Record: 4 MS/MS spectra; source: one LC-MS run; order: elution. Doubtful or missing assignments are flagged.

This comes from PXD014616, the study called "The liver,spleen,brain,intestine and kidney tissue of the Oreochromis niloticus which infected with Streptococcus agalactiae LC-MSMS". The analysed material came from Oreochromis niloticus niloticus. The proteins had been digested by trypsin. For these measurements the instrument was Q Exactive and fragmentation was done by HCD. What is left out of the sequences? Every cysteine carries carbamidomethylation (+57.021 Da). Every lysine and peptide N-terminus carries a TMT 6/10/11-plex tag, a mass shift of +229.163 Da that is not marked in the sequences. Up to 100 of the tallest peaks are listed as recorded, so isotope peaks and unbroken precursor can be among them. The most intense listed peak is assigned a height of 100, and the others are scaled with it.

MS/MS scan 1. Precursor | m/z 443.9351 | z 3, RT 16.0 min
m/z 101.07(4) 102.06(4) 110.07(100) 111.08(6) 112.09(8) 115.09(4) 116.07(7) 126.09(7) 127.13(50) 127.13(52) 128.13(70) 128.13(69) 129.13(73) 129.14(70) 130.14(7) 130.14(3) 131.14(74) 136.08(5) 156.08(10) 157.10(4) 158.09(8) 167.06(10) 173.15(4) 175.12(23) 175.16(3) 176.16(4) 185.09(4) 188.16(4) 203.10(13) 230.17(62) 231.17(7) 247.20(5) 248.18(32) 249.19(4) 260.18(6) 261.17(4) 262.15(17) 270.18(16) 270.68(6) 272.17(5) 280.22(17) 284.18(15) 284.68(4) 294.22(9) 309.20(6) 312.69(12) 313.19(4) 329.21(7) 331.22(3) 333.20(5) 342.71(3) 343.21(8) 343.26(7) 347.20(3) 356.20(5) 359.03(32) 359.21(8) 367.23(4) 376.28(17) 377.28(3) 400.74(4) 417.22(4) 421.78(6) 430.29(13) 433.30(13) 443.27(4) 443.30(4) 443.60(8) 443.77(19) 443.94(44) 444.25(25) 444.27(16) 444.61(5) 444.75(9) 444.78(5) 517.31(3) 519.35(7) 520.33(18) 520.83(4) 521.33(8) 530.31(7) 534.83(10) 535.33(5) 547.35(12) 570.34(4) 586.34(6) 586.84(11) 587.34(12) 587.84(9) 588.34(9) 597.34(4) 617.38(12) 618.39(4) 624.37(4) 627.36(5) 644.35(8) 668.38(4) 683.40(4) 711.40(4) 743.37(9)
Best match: ISHGSPSGK isolated at M+2
Reliability: probable
Alternatives: none found
Explained peaks: {"110.07": "Imm-H", "111.08": "Imm-H isotope", "127.13": "reporter ion", "127.13": "reporter ion", "128.13": "reporter ion", "128.13": "reporter ion", "129.13": "reporter ion", "129.14": "reporter ion", "130.14": "reporter ion", "130.14": "reporter ion", "131.14": "reporter ion", "230.17": "whole tag", "231.17": "whole tag isotope", "284.18": "b3++", "284.68": "b3++ isotope", "309.20": "y4++", "312.69": "b4++", "313.19": "b4++ isotope", "343.26": "b1", "347.20": "b5-H2O++", "356.20": "b5++", "376.28": "y1", "377.28": "y1 isotope", "430.29": "b2", "433.30": "y2", "520.33": "y3", "521.33": "y3 isotope", "617.38": "y4", "618.39": "y4 isotope", "624.37": "b4", "683.40": "a5", "711.40": "b5"}

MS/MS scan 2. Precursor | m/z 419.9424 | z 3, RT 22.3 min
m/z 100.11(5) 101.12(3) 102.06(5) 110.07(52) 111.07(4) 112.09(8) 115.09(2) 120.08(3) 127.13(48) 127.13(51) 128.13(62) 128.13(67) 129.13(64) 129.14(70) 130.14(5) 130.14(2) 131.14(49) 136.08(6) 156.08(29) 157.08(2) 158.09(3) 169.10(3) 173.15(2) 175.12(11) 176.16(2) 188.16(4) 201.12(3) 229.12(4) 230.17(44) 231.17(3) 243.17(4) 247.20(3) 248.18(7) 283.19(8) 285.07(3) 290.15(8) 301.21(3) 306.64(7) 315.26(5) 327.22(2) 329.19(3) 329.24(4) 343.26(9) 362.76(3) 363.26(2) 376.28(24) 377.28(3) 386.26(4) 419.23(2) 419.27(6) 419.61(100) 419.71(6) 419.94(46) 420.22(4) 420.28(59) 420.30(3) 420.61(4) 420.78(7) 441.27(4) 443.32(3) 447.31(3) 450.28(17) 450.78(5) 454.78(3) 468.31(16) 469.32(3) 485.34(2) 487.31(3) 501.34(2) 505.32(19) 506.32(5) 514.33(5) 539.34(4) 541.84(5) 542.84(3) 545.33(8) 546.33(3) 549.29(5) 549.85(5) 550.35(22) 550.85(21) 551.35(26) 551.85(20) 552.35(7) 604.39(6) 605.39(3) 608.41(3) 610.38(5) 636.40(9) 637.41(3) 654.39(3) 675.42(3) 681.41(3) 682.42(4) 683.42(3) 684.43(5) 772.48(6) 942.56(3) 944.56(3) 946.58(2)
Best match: VRPAVEK isolated at M+1
Reliability: secure
Alternatives: none found
Explained peaks: {"102.06": "Imm-E", "112.09": "Imm-R-NH3", "127.13": "reporter ion", "127.13": "reporter ion", "128.13": "reporter ion", "128.13": "reporter ion", "129.13": "reporter ion", "129.14": "reporter ion", "130.14": "reporter ion", "130.14": "reporter ion", "131.14": "reporter ion", "230.17": "whole tag", "231.17": "whole tag isotope", "243.17": "b2++", "283.19": "b3-NH3++", "327.22": "b4++", "329.24": "b1", "376.28": "y1", "377.28": "y1 isotope", "419.61": "prec+++", "419.94": "prec+++ isotope", "420.28": "prec+++ 2nd isotope", "420.61": "prec+++ 3rd isotope", "441.27": "b6++", "468.31": "b2-NH3", "469.32": "b2-NH3 isotope", "485.34": "b2", "487.31": "y2-H2O", "505.32": "y2", "506.32": "y2 isotope", "604.39": "y3", "605.39": "y3 isotope", "636.40": "b4-NH3", "637.41": "b4-NH3 isotope", "675.42": "y4", "772.48": "y5"}

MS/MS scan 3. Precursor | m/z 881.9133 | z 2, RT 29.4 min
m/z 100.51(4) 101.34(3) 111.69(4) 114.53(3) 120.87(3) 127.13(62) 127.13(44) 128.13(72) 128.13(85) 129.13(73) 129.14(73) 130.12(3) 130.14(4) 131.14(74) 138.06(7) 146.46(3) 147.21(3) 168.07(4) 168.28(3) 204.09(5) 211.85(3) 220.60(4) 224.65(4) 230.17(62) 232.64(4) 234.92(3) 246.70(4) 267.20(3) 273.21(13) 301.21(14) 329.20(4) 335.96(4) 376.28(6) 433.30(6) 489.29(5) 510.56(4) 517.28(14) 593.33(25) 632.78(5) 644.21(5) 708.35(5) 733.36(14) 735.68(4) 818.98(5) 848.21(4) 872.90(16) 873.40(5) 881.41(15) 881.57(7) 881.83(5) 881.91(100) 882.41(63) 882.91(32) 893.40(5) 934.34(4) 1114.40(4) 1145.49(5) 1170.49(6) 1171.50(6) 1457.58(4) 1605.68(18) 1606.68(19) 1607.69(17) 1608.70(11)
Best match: ASETN(deam)CYNCGK
Reliability: favoured
Alternatives: ASETNCYN(deam)CGK, outside chance
Explained peaks under the best match: {"127.13": "reporter ion", "127.13": "reporter ion", "128.13": "reporter ion", "128.13": "reporter ion", "129.13": "reporter ion", "129.14": "reporter ion", "130.14": "reporter ion", "131.14": "reporter ion", "230.17": "whole tag", "273.21": "a1", "301.21": "b1", "376.28": "y1", "433.30": "y2", "489.29": "a3", "517.28": "b3", "593.33": "y3", "733.36": "b5", "872.90": "prec-H2O++", "873.40": "prec-H2O++ isotope", "881.91": "prec++", "882.41": "prec++ isotope", "882.91": "prec++ 2nd isotope", "893.40": "b6", "1145.49": "y7", "1170.49": "b8", "1171.50": "b8 isotope"}

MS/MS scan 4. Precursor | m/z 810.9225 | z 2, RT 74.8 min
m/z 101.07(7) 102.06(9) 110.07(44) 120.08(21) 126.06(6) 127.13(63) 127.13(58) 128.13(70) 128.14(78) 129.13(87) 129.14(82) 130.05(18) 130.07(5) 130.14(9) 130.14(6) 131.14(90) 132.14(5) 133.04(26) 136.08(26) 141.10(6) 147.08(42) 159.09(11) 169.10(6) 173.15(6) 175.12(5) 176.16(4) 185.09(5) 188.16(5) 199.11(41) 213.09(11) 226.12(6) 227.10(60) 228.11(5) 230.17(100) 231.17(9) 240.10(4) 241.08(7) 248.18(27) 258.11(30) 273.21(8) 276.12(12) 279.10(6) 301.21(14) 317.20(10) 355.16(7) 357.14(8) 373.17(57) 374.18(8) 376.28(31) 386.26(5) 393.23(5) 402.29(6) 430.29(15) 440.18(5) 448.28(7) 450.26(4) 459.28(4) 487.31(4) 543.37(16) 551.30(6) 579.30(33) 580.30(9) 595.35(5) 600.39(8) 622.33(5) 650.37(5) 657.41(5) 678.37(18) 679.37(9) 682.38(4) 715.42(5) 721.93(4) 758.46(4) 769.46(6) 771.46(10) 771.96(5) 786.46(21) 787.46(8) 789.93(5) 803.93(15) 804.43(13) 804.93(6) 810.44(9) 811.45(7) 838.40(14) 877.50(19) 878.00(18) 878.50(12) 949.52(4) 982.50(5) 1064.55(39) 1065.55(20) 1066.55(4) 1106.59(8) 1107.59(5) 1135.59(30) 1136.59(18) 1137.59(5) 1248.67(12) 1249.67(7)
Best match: SILGGEYDALPEQ
Reliability: secure
Alternatives: none found
Explained peaks: {"101.07": "Imm-Q", "102.06": "Imm-E", "127.13": "reporter ion", "127.13": "reporter ion", "128.13": "reporter ion", "128.14": "reporter ion", "129.13": "reporter ion", "129.14": "reporter ion", "130.14": "reporter ion", "130.14": "reporter ion", "131.14": "reporter ion", "132.14": "reporter ion isotope", "136.08": "Imm-Y", "147.08": "y1", "230.17": "whole tag", "231.17": "whole tag isotope", "258.11": "y2-H2O", "276.12": "y2", "317.20": "b1", "355.16": "y3-H2O", "373.17": "y3", "374.18": "y3 isotope", "402.29": "a2", "430.29": "b2", "543.37": "b3", "600.39": "b4", "657.41": "b5", "758.46": "a6", "786.46": "b6", "787.46": "b6 isotope", "949.52": "b7", "1064.55": "b8", "1065.55": "b8 isotope", "1066.55": "b8 2nd isotope", "1107.59": "a9", "1135.59": "b9", "1136.59": "b9 isotope", "1137.59": "b9 2nd isotope", "1248.67": "b10", "1249.67": "b10 isotope"}